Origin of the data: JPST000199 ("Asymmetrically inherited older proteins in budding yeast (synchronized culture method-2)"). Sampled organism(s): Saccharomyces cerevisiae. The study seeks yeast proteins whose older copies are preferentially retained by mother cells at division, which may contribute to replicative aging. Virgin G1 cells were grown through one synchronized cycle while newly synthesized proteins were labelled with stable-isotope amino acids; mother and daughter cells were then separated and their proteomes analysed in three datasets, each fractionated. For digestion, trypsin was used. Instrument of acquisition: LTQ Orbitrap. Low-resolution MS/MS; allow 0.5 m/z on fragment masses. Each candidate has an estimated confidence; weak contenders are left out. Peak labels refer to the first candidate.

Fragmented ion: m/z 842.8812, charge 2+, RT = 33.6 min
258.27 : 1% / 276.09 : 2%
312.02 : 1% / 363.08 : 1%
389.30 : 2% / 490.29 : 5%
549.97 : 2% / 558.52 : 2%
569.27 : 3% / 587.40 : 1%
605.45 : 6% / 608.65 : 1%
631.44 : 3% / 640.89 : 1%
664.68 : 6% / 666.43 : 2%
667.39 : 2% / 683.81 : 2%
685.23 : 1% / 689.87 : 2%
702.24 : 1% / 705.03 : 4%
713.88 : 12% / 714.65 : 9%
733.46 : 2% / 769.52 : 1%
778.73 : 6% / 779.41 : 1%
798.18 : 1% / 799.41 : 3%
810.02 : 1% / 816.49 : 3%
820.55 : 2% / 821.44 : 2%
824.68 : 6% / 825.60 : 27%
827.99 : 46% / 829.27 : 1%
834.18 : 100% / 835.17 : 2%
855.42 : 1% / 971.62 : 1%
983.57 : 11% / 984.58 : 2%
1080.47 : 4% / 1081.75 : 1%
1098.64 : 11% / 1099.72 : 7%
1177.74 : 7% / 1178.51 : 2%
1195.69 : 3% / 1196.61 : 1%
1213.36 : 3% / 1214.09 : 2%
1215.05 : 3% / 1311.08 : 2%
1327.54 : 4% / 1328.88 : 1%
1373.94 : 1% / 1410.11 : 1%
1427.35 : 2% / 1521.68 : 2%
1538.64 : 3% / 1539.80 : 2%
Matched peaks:
- 490.29: y4
- 549.97: y9^2
- 569.27: b5-18
- 605.45: y5
- 713.88: y12^2
- 820.55: y7
- 834.18: parent-18^2
- 983.57: y8
- 984.58: y8 isotope
- 1098.64: y9
- 1099.72: y9 isotope
- 1327.54: y11
- 1521.68: b13-17
ID: EEVNDDYSKDTIEK
Probability correct: 0.99
Next best: none in contention
Mods: none; Chemical formula: C70H109N17O31; Backbone bonds with an ion: 7 of 13; Protein match: Citrate synthase, peroxisomal (CIT2, P08679); Position in protein: 309-322